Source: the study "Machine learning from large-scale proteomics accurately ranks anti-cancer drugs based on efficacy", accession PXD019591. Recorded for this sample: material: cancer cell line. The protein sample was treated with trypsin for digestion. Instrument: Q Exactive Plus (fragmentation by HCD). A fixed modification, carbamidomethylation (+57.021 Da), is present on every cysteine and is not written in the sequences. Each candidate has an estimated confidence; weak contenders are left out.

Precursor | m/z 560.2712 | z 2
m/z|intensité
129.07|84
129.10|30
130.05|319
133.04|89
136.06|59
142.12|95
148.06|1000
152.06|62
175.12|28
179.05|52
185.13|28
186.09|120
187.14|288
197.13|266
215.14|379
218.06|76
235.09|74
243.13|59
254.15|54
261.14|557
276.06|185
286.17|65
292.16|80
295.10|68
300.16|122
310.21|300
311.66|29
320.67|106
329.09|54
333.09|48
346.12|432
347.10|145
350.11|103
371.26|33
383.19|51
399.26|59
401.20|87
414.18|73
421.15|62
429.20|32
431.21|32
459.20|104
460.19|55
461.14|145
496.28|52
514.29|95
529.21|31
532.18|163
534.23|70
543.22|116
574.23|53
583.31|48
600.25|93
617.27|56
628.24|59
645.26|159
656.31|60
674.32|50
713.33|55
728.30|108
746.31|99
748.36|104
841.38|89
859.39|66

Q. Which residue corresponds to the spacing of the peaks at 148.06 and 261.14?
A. Here the gap is 113.08, a match for leucine or isoleucine (L/I) with its residue mass of 113.08.

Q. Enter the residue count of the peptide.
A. It has 8 residues.

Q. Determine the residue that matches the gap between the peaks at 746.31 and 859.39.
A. A residue mass of 113.08, that of leucine or isoleucine (L/I), matches the observed gap of 113.08.

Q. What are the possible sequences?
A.
#1 EIFLY[+79.9663]ILE | 85%

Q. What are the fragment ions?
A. 130.05 [y1-H2O], 148.06 [y1], 215.14 [a2], 243.13 [b2], 261.14 [y2], 617.27 [IFLY[+79.9663] internal], 728.30 [b5-H2O], 746.31 [b5], 841.38 [b6-H2O], 859.39 [b6]

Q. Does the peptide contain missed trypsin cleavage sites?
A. None.

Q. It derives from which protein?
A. Brefeldin A-inhibited guanine nucleotide-exchange protein 1 (ARFGEF1, Q9Y6D6), residues 529 to 536.